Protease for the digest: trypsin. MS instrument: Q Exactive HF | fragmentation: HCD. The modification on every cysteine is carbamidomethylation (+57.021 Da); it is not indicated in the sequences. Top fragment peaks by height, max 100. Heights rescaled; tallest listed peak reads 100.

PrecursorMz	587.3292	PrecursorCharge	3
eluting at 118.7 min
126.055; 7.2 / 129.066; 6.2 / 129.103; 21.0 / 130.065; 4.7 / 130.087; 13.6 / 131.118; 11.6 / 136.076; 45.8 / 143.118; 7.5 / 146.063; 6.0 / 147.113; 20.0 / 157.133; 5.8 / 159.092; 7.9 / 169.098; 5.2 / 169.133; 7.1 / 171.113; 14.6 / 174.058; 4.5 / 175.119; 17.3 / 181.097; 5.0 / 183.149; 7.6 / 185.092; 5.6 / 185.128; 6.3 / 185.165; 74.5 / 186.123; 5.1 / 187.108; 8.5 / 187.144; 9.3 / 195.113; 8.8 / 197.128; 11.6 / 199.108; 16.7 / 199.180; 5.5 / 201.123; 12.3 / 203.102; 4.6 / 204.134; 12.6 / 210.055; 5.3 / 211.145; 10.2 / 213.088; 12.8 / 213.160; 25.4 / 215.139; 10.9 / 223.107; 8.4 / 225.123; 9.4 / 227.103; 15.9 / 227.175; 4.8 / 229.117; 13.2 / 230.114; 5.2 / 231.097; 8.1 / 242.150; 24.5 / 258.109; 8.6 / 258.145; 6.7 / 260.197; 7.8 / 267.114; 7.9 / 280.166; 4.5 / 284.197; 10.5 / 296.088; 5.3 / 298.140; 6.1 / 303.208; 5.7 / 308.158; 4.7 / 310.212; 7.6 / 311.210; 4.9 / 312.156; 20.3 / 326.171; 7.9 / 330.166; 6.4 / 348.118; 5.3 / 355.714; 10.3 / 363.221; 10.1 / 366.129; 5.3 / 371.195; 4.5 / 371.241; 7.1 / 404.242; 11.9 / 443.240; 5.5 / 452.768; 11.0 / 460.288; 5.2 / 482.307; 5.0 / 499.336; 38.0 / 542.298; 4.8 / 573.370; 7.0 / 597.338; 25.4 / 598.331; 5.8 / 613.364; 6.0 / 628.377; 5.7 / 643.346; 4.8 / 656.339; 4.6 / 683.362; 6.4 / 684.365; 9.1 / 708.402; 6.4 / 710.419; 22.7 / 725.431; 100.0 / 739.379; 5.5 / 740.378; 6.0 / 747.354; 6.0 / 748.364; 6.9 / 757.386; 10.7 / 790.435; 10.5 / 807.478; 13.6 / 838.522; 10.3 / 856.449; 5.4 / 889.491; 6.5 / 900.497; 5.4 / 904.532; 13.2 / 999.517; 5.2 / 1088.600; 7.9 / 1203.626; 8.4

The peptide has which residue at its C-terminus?
Residue: lysine (K).

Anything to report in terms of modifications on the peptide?
Nope.

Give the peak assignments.
147.113 [y1], 613.364 [y6], 710.419 [y7], 355.714 [y7 2+], 807.478 [y8], 404.242 [y8 2+], 904.532 [y9], 452.768 [y9 2+], 199.108 [b2], 643.346 [b6], 757.386 [b7], 856.449 [b8], 129.103 [y1-H2O], 130.087 [y1-NH3], 258.145 [y2-NH3], 790.435 [y8-NH3], 181.097 [b2-H2O], 739.379 [b7-H2O], 171.113 [a2]

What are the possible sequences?
TPPTFVNVPPPPAGIQK [99%]

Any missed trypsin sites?
None were missed.